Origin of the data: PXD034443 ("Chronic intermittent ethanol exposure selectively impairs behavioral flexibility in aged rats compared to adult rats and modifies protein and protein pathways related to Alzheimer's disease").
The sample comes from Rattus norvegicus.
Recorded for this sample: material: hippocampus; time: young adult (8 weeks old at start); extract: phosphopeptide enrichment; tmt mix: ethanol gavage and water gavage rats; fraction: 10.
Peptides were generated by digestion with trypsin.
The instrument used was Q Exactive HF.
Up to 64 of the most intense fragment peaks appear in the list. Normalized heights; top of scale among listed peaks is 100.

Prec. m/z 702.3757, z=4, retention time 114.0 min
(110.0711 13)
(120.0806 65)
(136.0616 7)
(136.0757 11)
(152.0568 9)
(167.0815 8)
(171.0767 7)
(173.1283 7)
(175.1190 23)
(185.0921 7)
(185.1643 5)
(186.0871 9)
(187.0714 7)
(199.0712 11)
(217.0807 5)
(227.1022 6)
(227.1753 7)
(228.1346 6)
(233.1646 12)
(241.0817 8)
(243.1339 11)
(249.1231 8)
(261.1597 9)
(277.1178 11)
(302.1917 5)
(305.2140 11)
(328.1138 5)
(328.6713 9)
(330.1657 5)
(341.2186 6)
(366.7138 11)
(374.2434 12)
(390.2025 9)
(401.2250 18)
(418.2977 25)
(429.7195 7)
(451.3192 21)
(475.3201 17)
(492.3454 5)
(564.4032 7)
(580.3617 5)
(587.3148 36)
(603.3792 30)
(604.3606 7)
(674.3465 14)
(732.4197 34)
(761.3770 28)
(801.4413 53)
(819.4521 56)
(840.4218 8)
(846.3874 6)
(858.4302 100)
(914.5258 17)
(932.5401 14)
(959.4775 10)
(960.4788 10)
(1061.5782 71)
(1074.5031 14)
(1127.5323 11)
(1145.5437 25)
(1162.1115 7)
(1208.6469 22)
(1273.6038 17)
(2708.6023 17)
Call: (tmtpro)-IGQESLEFILVQADTPSSPSIDR
Confidence: 99%
PTMs: a TMTpro tag on the N-terminus; Cleavages seen: 17 of 22; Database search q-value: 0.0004; Observed mass: 2805.474 Da
Peak identities:
(110.0711 13) [n/a]
(120.0806 65) [imm F]
(136.0616 7) [n/a]
(136.0757 11) [n/a]
(152.0568 9) [n/a]
(167.0815 8) [int(PS-H2O)]
(171.0767 7) [n/a]
(173.1283 7) [n/a]
(175.1190 23) [y1]
(185.0921 7) [int(PS)]
(185.1643 5) [n/a]
(186.0871 9) [int(GQ)]
(187.0714 7) [int(AD)]
(199.0712 11) [int(ES-H2O)]
(217.0807 5) [int(ES)]
(227.1022 6) [n/a]
(227.1753 7) [int(IL)]
(228.1346 6) [int(VQ)]
(233.1646 12) [int(FI-CO)]
(241.0817 8) [n/a]
(243.1339 11) [int(LE)]
(249.1231 8) [int(EF-CO)]
(261.1597 9) [int(FI)]
(277.1178 11) [int(EF)]
(302.1917 5) [n/a]
(305.2140 11) [intact tag]
(328.1138 5) [n/a]
(328.6713 9) [y6-H2O++]
(330.1657 5) [int(ESL)]
(341.2186 6) [int(LVQ)]
(366.7138 11) [n/a]
(374.2434 12) [int(FIL)]
(390.2025 9) [int(LEF)]
(401.2250 18) [n/a]
(418.2977 25) [b1]
(429.7195 7) [y8++]
(451.3192 21) [n/a]
(475.3201 17) [b2]
(492.3454 5) [n/a]
(564.4032 7) [n/a]
(580.3617 5) [n/a]
(587.3148 36) [y5]
(603.3792 30) [b3]
(604.3606 7) [n/a]
(674.3465 14) [y6]
(732.4197 34) [b4]
(761.3770 28) [y7]
(801.4413 53) [b5-H2O]
(819.4521 56) [b5]
(840.4218 8) [y8-H2O]
(846.3874 6) [n/a]
(858.4302 100) [y8]
(914.5258 17) [b6-H2O]
(932.5401 14) [b6]
(959.4775 10) [y9]
(960.4788 10) [y9 isotope]
(1061.5782 71) [b7]
(1074.5031 14) [y10]
(1127.5323 11) [y11-H2O]
(1145.5437 25) [y11]
(1162.1115 7) [n/a]
(1208.6469 22) [b8]
(1273.6038 17) [y12]
(2708.6023 17) [n/a]